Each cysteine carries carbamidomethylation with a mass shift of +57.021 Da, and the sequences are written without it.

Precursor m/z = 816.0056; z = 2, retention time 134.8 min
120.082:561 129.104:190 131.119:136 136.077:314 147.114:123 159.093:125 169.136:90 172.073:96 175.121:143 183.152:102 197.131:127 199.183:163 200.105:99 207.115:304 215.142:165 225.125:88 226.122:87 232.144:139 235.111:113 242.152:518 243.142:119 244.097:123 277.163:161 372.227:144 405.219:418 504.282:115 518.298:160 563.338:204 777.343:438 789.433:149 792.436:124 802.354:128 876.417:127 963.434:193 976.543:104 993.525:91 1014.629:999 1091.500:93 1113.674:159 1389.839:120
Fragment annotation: 147.114 is y1, 1014.629 is y9, 1113.674 is y10, 1389.839 is y12, 242.152 is b2, 405.219 is b3, 518.298 is b4, 129.104 is y1-H2O, 225.125 is b2-NH3, 504.282 is int(QYLV), 136.077 is immonium Y
Candidate peptides:
1. LQYLVPILTQTLTK (confidence 0.75)
Neutral mass: 1629.997 Da

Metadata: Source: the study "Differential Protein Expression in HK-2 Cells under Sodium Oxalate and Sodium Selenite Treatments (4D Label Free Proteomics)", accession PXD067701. Taxon: Homo sapiens. The sample: strain: HK-2; material: cells. Enzyme used for proteolysis: trypsin. These are HCD spectra acquired on Q Exactive.